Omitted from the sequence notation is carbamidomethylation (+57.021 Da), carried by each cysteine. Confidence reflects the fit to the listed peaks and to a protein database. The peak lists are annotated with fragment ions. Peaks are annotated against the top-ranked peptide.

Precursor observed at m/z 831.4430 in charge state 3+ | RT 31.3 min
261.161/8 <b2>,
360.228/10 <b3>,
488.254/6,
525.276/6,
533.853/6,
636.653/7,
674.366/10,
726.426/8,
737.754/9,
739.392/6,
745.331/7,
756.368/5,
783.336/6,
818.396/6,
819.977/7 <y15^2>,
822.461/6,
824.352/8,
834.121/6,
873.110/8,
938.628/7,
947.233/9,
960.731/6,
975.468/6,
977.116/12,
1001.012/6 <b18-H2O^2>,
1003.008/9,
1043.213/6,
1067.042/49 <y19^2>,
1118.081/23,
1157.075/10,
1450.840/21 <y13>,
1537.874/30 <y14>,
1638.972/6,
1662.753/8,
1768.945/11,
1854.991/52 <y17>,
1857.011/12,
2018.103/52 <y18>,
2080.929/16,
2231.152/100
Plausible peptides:
1) FIVDYSETSPQCPKPGVILLTK (0.90)
Molecular formula: C114H182N26O34S | Explained intensity: 40% | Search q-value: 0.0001

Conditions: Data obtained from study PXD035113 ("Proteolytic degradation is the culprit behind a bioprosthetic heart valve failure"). The sample is from Homo sapiens. Peptides were generated by digestion with trypsin. Instrument: maXis.